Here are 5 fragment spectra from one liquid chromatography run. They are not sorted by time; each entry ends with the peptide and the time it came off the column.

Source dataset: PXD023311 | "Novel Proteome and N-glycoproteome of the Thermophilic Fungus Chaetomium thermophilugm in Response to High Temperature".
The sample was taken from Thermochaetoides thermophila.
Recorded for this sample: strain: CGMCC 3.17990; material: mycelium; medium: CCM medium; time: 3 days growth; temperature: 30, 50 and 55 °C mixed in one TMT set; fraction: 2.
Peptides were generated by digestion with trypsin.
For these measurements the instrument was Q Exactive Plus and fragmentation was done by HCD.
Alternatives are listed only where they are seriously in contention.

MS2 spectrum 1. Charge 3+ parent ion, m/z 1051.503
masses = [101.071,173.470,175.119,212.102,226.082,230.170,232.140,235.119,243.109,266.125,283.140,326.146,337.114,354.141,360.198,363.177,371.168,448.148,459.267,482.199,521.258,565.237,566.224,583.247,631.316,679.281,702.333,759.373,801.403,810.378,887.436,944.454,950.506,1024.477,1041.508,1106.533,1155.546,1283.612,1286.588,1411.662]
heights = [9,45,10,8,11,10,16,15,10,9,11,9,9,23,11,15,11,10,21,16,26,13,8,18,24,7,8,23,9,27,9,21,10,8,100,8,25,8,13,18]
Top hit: QNQQTNLNPHQPQNVGAQNPGQQGDVQGR (confidence 99%)
Assignments:
- 1041.508: y(10)
- 810.378: b(7)-NH3
- 521.258: y(10)^2
- 1155.546: y(11)
- 631.316: y(6)
- 354.141: b(3)-NH3
- 759.373: y(7)
- 944.454: y(9)
- 459.267: y(4)
- 1411.662: y(14)
- 583.247: b(5)-NH3
- 232.140: y(2)
- 482.199: b(4)-NH3
- 235.119: PH internal
- 363.177: PHQ internal
- 1286.588: b(11)-NH3
- 226.082: b(2)-NH3
- 360.198: y(3)
- 371.168: b(3)
- 283.140: PGQ internal
- 175.119: y(1)
- 243.109: b(2)
- 887.436: y(8)
- 101.071: a(1)
- 266.125: HQ internal
- 212.102: NP internal
- 702.333: PHQPQN internal
- 1024.477: y(10)-NH3
- 1106.533: y(21)^2
- 1283.612: y(12)
RT (min): 15.5

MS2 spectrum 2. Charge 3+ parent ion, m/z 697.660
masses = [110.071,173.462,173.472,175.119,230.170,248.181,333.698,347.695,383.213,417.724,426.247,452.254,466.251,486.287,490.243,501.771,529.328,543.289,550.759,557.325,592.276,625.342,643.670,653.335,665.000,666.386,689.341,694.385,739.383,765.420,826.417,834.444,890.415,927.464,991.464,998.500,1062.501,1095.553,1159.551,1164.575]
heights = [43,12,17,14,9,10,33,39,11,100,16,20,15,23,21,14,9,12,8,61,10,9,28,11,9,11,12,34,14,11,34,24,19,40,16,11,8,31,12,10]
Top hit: [TMT6plex]-QQAHAS[Phospho]PATSNAQPM[Oxidation]AR (confidence 99%)
Assignments:
- 417.724: b(6)-H3PO4^2
- 557.325: b(3)
- 110.071: imm. H
- 927.464: y(9)-CH4SO
- 347.695: b(4)^2
- 694.385: b(4)
- 826.417: y(8)-CH4SO
- 1095.553: y(11)-CH4SO
- 834.444: b(6)-H3PO4
- 486.287: b(2)
- 490.243: y(4)
- 890.415: y(8)
- 991.464: y(9)
- 426.247: y(4)-CH4SO
- 466.251: b(7)-H3PO4^2
- 739.383: y(7)-CH4SO
- 501.771: b(8)-H3PO4^2
- 175.119: y(1)
- 1159.551: y(11)
- 689.341: y(6)
- 666.386: a(4)
- 998.500: y(10)-CH4SO
- 765.420: b(5)
- 383.213: b(5)^2
- 592.276: b(9)-H2O^2
- 665.000: precursor-H3PO4^3
- 529.328: a(3)
- 230.170: intact tag
- 625.342: y(6)-CH4SO
- 1062.501: y(10)
- 550.759: b(8)^2
RT (min): 9.8

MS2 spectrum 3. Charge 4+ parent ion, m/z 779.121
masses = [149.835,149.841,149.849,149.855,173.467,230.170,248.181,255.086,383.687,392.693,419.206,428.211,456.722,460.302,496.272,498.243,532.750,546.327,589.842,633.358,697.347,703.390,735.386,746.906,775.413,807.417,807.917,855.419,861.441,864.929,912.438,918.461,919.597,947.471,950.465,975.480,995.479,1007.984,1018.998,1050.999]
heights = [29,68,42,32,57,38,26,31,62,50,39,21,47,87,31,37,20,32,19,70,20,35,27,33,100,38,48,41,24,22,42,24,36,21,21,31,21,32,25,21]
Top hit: [TMT6plex]-EHSGGSAGTSGGGGGN[Deamidated]GSGM[Oxidation]SSGN[Deamidated]GEK[TMT6plex]K[TMT6plex] (confidence 98%)
Assignments:
- 775.413: y(12)-CH4SO^2
- 460.302: y(4)^2
- 633.358: y(8)^2
- 383.687: b(6)-H2O^2
- 392.693: b(6)^2
- 807.917: y(12)^2 isotope
- 456.722: b(8)^2
- 912.438: b(8)
- 855.419: b(7)
- 419.206: b(7)-H2O^2
- 807.417: y(12)^2
- 230.170: intact tag
- 498.243: b(9)-H2O^2
- 919.597: y(4)
- 703.390: y(10)-CH4SO^2
- 546.327: y(6)^2
- 496.272: b(2)
- 735.386: y(10)^2
- 1018.998: y(19)-CH4SO^2
- 918.461: y(16)-CH4SO^2
- 864.929: y(13)^2
- 428.211: b(7)^2
- 950.465: y(16)^2
- 995.479: b(9)-H2O
- 1050.999: y(19)^2
- 697.347: b(5)
- 589.842: y(7)^2
RT (min): 10.2

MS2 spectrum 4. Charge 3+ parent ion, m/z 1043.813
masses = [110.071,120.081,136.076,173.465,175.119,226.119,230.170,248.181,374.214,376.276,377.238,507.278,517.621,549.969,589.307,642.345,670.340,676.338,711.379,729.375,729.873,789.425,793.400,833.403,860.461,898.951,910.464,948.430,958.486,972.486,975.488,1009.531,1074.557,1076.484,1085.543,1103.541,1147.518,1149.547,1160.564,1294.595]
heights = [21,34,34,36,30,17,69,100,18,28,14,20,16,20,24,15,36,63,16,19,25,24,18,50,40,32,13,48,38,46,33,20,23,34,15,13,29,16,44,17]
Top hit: [TMT6plex]-YNYYN[Deamidated]QAFSQQGM[Oxidation]QGQDALSSQAQR (confidence 99%)
Assignments:
- 230.170: intact tag
- 676.338: y(6)
- 833.403: b(4)
- 948.430: b(5)
- 1160.564: y(11)
- 860.461: y(8)
- 670.340: b(3)
- 136.076: imm. Y
- 1076.484: b(6)
- 120.081: imm. F
- 975.488: y(9)
- 175.119: y(1)
- 1147.518: b(7)
- 789.425: y(7)
- 589.307: y(5)
- 507.278: b(2)
- 374.214: y(3)
- 1294.595: b(8)
- 642.345: a(3)
- 1085.543: y(10)-H2O
- 1103.541: y(10)
RT (min): 25.4

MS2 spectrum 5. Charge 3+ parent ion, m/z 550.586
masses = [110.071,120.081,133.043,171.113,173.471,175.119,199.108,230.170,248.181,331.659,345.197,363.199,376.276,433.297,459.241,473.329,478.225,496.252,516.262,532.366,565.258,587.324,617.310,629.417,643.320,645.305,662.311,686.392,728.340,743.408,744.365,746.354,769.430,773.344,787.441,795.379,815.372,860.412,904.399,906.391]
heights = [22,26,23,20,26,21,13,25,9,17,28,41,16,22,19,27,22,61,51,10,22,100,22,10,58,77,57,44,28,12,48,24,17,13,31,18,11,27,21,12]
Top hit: [TMT6plex]-N[Deamidated]GGGETC[Carbamidomethyl]TFGTYR (confidence 99%)
Assignments:
- 645.305: b(5)
- 496.252: y(4)
- 643.320: y(5)
- 516.262: b(4)
- 744.365: y(6)
- 728.340: b(6)-H2O
- 345.197: b(1)
- 120.081: imm. F
- 230.170: intact tag
- 746.354: b(6)
- 133.043: imm. C(cam)
- 617.310: a(5)
- 175.119: y(1)
- 904.399: y(7)
- 459.241: b(3)
- 906.391: b(7)
RT (min): 20.6